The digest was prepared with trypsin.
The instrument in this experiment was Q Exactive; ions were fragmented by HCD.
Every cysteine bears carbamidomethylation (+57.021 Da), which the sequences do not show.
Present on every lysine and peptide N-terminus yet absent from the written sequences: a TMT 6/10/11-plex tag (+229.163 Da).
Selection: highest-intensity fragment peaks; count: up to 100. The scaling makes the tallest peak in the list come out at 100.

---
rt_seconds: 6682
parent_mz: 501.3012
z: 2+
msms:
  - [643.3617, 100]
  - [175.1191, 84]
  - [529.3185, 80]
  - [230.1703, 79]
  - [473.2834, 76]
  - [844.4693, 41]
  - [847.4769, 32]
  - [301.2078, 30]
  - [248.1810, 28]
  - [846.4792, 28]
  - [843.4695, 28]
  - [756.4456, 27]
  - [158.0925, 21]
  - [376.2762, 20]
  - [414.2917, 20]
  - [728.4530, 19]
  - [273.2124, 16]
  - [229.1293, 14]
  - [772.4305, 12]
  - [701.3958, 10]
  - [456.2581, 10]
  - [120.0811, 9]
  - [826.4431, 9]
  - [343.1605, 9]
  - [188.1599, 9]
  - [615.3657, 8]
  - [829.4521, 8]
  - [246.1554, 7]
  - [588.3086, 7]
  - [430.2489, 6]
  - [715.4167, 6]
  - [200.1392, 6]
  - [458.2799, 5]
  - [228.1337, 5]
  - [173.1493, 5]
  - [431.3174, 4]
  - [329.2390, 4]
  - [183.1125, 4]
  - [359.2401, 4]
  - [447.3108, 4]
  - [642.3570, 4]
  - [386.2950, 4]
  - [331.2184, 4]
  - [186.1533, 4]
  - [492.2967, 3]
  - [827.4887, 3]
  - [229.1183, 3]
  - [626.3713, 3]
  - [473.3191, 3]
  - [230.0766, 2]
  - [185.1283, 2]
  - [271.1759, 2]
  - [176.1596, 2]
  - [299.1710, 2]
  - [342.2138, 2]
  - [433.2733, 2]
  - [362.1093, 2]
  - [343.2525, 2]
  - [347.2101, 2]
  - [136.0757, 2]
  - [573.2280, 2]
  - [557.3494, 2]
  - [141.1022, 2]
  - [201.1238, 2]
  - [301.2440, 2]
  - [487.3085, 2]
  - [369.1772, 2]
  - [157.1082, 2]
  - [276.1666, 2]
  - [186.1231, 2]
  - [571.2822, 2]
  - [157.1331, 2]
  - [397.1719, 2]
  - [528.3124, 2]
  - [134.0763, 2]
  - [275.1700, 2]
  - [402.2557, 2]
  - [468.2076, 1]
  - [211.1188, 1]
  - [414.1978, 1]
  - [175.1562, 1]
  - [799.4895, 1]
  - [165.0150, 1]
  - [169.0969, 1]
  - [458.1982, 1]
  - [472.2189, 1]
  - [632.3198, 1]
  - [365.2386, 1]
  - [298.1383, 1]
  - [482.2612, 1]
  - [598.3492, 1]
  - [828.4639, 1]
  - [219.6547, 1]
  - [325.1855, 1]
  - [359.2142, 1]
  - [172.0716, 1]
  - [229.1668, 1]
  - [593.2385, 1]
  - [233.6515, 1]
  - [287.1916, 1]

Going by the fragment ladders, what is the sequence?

The precursor sits at m/z 501.3012 with charge 2+, so the neutral mass is 1000.588 Da.

y ions, from the C-terminus, starting at water plus a proton (19.018):
y1 175.1191: +156.1013 = R
y2 246.1554: +71.0363 = A
y3 359.2401: +113.0847 = L/I
y4 473.2834: +114.0433 = N
y5 588.3086: +115.0252 = D
y6 701.3958: +113.0872 = L/I
The last y ion falls 300.20 short of MH+, which corresponds to A with the terminal +229.16

b ladder, starting at 1.007 for a proton, read from the N-terminus:
b1 301.2078: +300.2005 = A with the terminal +229.16
b2 414.2917: +113.0839 = L/I
b3 529.3185: +115.0268 = D
b4 643.3617: +114.0432 = N
b5 756.4456: +113.0839 = L/I
b6 827.4887: +71.0431 = A
Beyond the last b ion, up to the whole peptide (MH+, less water): 156.10 = R

Peptide match ALDNLAR; calc. mass 1000.587 Da. The steps do not tell L from I, so the letters chosen there are not shown by the ladders.

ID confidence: 99%
What each peak is: y1-H2O 157.11 | int(LA-CO) 157.13 | y1-NH3 158.09 | y1 175.12 | int(LA) 185.13 | int(NL-CO) 200.14 | int(LD-CO) 201.12 | int(NL) 228.13 | int(LD) 229.12 | y2-NH3 229.13 | int(DN) 230.08 | whole tag 230.17 | y2 246.16 | a1 273.21 | int(NLA) 299.17 | b1 301.21 | y3-NH3 342.21 | int(LDN) 343.16 | y3 359.24 | a2 386.30 | int(DNLA) 414.20 | b2 414.29 | y4-NH3 456.26 | y4 473.28 | precursor-H2O++ 492.30 | b3 529.32 | y5-NH3 571.28 | y5 588.31 | a4 615.37 | b4 643.36 | y6 701.40 | a5 728.45 | b5 756.45 | a6 799.49 | b6 827.49